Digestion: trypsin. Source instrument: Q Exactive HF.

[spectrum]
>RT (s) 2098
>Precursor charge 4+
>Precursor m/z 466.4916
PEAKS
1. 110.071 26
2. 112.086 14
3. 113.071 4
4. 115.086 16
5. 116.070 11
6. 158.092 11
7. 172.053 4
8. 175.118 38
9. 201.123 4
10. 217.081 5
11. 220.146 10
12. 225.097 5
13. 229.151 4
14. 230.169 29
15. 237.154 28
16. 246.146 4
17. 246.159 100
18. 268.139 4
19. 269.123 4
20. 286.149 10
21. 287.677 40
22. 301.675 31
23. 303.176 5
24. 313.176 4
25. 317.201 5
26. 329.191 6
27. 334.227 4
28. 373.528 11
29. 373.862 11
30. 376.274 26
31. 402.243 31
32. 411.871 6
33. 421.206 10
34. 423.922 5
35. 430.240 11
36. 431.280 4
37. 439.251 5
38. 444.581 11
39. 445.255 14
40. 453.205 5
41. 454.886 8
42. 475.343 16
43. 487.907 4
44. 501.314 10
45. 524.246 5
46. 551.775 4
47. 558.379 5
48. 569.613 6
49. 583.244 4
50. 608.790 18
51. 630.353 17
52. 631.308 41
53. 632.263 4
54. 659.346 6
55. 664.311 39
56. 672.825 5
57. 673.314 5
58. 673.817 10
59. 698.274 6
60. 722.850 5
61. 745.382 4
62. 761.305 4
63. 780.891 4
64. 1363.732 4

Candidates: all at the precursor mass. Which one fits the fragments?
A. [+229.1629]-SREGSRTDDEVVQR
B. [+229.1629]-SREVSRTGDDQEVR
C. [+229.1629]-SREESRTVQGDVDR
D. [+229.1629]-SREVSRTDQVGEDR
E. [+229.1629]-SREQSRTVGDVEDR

Pick A, [+229.1629]-SREGSRTDDEVVQR. Matched b and y ions per candidate: 16 for A, 6 for B, 6 for C, 7 for D and 6 for E.

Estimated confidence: near certain
Assigned peaks: immonium R-NH3 = 112.086, y1-NH3 = 158.092, y1 = 175.118, intact tag = 230.169, b2^2 = 237.154, y2-NH3 = 286.149, b3^2 = 301.675, y2 = 303.176, b1 = 317.201, b8^3 = 373.528, b8^3 iso1 = 373.862, y3 = 402.243, b9^3 = 411.871, y11^3 = 421.206, b10^3 = 454.886, b11^3 = 487.907, y4 = 501.314, b9-NH3^2 = 608.790, y5 = 630.353, y11^2 = 631.308, b10-NH3^2 = 673.314, b11-NH3^2 = 722.850, y6 = 745.382, b12^2 = 780.891